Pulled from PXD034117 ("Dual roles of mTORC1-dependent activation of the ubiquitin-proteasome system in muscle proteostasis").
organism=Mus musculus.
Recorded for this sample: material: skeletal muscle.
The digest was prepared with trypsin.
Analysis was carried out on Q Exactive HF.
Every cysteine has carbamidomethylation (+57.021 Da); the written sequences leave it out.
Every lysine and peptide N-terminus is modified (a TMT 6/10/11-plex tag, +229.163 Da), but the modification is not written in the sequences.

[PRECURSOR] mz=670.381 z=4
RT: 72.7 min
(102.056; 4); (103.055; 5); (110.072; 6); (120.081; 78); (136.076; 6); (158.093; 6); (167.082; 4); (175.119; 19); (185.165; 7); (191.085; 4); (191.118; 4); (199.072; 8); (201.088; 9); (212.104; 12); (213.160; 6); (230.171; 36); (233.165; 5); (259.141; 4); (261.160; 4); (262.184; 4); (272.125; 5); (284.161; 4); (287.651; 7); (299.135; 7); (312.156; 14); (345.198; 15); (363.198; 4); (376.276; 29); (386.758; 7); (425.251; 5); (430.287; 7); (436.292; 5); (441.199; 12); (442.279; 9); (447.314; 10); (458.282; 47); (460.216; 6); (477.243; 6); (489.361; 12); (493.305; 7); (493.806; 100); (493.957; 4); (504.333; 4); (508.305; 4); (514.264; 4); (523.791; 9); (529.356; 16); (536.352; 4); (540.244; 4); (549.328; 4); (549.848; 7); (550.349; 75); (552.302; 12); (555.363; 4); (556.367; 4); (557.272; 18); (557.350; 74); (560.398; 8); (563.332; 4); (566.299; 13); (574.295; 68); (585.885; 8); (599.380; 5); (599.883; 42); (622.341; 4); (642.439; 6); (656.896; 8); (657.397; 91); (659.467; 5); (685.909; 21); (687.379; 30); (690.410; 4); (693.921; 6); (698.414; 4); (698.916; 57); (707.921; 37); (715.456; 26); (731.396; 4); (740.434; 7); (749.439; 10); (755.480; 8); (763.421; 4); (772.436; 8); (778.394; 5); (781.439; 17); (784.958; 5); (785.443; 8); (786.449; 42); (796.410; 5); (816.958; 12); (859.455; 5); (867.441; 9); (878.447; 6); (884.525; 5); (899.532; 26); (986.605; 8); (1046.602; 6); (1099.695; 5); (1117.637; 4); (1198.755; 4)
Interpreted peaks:
493.806: b5²⁺
657.397: b8²⁺
120.081: imm. F
550.349: b6²⁺
574.295: y5
698.916: b9-H2O²⁺
786.449: y7
599.883: b7²⁺
707.921: b9²⁺
230.171: cleaved tag
687.379: y6
899.532: y8
175.119: y1
557.272: y5-NH3
781.439: b10²⁺
816.958: b11²⁺
212.104: int PN
772.436: b10-H2O²⁺
986.605: b5
755.480: b3-NH3
185.165: int LV-CO
299.135: int PNS
386.758: b3²⁺
287.651: y5²⁺
158.093: y1-NH3
460.216: y4-NH3
1046.602: y9
477.243: y4
213.160: int LV
436.292: b4²⁺
1099.695: b6
233.165: int FL-CO
261.160: int FL
259.141: y2-NH3
1117.637: y10
1198.755: b7
363.198: y3
Putative IDs:
- KGQVDLVDTM(+15.99)AFLVIPNSTR | 0.99
Elemental formula: C113[13C]8H202N28[15N]2O35S
Intensity explained: 60%
From protein: Titin (Ttn, A2ASS6)
Organism: Mus musculus
Precursor neutral mass: 2677.495 Da
Order not shown by the fragments: K1-Q3, S18-T19